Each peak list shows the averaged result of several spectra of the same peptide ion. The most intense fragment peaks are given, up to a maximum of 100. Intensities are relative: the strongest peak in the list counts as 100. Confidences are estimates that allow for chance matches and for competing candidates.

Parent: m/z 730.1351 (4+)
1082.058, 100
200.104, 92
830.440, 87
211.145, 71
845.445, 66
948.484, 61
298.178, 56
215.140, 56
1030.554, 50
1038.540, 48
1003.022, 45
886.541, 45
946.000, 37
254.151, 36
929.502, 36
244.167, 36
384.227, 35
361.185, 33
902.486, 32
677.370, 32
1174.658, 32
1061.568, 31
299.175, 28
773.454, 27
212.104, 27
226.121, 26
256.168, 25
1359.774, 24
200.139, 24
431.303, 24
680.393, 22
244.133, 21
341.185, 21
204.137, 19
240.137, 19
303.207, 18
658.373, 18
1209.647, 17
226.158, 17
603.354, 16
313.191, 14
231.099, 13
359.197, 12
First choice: AIAQVGTISAN(deam)SDETVGKLIAEAMDKVGK
Assignment confidence: highly likely
Other candidates: AIAQ(deam)VGTISANSDETVGKLIAEAMDKVGK (less likely)
The fragments leave the site open.
Modified residues: deamidation on N11; Intensity explained: 33%; Cleavages seen: 12 of 28
Interpreted peaks under the best match: 204.137 = y2, 303.207 = y3, 431.303 = y4, 677.370 = y6, 948.484 = y9, 1061.568 = y10, 1174.658 = y11, 1359.774 = y13, 680.393 = y13++, 902.486 = y17++, 946.000 = y18++, 845.445 = y25+++, 256.168 = b3, 384.227 = b4, 299.175 = internal-AQV, 313.191 = internal-IAQ, 359.197 = internal-GTIS

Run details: Organism: Escherichia coli. Fragmentation by HCD.